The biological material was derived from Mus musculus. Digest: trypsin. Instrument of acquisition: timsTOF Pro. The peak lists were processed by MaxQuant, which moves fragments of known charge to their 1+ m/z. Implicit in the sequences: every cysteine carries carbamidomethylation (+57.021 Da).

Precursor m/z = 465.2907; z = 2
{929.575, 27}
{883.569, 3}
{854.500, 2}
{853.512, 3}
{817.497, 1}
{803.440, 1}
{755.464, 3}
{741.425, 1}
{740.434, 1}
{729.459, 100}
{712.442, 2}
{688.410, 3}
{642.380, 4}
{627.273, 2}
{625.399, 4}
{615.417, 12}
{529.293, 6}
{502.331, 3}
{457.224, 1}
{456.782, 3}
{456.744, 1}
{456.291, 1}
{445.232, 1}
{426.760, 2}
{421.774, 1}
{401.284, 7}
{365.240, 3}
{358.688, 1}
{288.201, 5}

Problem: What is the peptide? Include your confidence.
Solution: K[Lactyl]NITLIR
Conf.: good, 90%
Alternative assignments: n/a

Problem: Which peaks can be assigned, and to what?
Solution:
288.201: y2
365.240: y6^2+
401.284: y3
456.291: precursor-18^2+
456.782: precursor-17^2+
502.331: y4
529.293: b4
615.417: y5
642.380: b5
712.442: y6-17
729.459: y6
755.464: b6
929.575: precursor

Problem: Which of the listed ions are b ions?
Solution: b4, b5 and b6.

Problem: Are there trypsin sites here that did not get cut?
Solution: None.